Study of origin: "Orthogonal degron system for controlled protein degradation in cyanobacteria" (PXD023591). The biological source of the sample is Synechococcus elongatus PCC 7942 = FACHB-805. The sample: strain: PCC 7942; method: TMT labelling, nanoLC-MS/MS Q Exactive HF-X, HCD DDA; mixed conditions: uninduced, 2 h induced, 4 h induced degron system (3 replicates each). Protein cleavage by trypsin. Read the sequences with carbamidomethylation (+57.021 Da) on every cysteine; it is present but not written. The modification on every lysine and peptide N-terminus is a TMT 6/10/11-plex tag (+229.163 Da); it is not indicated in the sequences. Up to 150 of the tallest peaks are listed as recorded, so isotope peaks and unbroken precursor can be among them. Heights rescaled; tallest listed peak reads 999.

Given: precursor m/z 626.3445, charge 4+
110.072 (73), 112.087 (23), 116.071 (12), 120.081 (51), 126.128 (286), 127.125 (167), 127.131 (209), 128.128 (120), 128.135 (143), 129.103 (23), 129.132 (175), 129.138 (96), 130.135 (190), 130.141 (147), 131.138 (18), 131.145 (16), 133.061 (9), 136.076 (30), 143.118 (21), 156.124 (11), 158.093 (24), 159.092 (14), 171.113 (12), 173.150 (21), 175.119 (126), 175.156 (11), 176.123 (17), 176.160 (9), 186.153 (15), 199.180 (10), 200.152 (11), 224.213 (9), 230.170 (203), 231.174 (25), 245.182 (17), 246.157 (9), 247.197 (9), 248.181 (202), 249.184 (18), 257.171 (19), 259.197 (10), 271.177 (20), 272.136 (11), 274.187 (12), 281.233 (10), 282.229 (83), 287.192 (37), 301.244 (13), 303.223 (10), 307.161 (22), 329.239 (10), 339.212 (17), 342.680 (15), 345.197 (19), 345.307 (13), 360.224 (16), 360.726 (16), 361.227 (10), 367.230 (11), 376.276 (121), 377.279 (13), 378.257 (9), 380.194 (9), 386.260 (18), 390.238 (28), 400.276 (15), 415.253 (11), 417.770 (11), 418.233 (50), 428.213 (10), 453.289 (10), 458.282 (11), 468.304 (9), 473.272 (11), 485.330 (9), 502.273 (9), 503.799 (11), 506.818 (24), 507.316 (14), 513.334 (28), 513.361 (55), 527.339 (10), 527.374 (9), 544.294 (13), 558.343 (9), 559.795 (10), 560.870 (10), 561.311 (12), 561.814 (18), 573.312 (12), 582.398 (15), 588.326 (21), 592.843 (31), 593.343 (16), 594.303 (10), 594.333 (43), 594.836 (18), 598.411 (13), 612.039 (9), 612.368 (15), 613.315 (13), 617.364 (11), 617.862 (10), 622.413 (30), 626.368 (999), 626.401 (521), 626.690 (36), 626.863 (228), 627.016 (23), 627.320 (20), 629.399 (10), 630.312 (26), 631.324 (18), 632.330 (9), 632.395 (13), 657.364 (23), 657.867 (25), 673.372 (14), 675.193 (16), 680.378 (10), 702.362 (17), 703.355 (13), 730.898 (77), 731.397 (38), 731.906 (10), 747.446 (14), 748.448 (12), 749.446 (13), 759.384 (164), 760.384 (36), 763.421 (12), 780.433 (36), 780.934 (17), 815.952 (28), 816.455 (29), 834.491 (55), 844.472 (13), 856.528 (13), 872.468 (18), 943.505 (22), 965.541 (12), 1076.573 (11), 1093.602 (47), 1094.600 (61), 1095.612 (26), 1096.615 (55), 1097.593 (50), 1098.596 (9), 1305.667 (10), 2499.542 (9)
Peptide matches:
1) GQESAGIAVFEGDRVMLHK - 99%
Modified residues: only the fixed ones
Formula: C104[13C]8H182N28[15N]2O32S
Monoisotopic mass: 2501.3466 Da
Mass error: +0.9 ppm
Backbone bonds with an ion: 15 of 18
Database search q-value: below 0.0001
Taxon: Synechococcus elongatus
Neutral mass: 2501.349 Da
Stretches of unproven order: G12-D13, V15-L17
Fragment annotation: 376.276 [y1], 513.334 [y2], 257.171 [y2²⁺], 856.528 [y5], 506.818 [y6²⁺], 592.843 [y8²⁺], 657.364 [y9²⁺], 730.898 [y10²⁺], 780.433 [y11²⁺], 815.952 [y12²⁺], 287.192 [b1], 415.253 [b2], 544.294 [b3], 631.324 [b4], 702.362 [b5], 759.384 [b6], 872.468 [b7], 943.505 [b8], 613.315 [b4-H2O], 259.197 [a1], 844.472 [a7], 110.072 [immonium H], 112.087 [immonium R-NH3], 120.081 [immonium F], 230.170 [intact tag], 126.128 [reporter], 127.125 [reporter], 127.131 [reporter], 128.128 [reporter], 128.135 [reporter], 129.132 [reporter], 129.138 [reporter], 130.135 [reporter], 130.141 [reporter], 131.138 [reporter], 131.145 [reporter], 231.174 [intact tag+i], 377.279 [y1+i], 507.316 [y6²⁺+i], 593.343 [y8²⁺+i], 632.330 [b4+i], 657.867 [y9²⁺+i], 731.397 [y10²⁺+i], 760.384 [b6+i], 780.934 [y11²⁺+i], 816.455 [y12²⁺+i]